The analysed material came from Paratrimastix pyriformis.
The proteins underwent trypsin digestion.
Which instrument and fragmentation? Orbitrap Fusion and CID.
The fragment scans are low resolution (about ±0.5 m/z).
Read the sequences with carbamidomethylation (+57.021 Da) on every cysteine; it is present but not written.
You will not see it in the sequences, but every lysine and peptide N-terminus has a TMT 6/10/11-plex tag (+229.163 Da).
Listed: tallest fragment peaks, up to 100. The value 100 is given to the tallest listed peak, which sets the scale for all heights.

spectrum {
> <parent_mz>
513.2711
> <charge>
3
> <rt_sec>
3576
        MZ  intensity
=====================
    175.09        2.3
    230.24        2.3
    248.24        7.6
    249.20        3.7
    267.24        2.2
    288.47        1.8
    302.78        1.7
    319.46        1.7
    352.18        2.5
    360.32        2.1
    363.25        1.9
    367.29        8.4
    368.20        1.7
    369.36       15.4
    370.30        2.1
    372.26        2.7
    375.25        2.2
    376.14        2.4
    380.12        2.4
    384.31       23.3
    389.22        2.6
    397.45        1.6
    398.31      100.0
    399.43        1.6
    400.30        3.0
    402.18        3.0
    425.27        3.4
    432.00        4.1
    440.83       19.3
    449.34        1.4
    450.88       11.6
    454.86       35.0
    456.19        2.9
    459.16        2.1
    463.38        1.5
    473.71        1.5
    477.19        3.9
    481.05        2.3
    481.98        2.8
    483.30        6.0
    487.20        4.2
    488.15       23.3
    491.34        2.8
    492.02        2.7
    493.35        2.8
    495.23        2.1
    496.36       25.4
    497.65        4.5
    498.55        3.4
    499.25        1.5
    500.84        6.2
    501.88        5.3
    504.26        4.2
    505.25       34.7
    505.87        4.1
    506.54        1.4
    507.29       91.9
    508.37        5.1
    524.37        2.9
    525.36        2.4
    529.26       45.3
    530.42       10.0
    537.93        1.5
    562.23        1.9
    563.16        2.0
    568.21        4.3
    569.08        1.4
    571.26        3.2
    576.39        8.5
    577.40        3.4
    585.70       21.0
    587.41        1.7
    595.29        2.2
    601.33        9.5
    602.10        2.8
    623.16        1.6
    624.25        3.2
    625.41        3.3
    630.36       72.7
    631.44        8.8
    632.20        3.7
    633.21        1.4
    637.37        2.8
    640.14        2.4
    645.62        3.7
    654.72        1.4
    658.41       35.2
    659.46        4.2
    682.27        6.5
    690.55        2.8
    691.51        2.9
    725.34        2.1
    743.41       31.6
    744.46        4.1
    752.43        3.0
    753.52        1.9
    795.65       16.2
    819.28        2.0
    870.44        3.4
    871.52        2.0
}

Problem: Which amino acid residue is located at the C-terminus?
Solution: R, arginine.

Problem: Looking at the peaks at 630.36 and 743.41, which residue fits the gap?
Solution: The residue mass of leucine or isoleucine (L/I) is 113.08, which matches the gap of 113.05.

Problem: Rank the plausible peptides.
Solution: GIEEHLTCPPR (99%)

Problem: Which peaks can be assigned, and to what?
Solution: {"175.09": "y1+", "369.36": "y3+", "370.30": "y3+ isotope", "398.31": "b5++", "400.30": "b2+", "440.83": "y7++", "454.86": "b6++", "496.36": "b7-H2O++ or y8-H2O++", "505.25": "y8++ or b7++", "507.29": "parent-H2O+++", "529.26": "y4+", "530.42": "y4+ isotope", "576.39": "b8-H2O++", "585.70": "b8++", "630.36": "y5+", "631.44": "y5+ isotope", "658.41": "b4+", "659.46": "b4+ isotope", "743.41": "y6+", "744.46": "y6+ isotope"}

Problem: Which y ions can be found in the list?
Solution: y1, y3, y4, y5, y6 and y7.

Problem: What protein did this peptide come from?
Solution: Glutamine synthetase (PAPYR_6825, A0ABQ8UJ02), residues 357 to 367.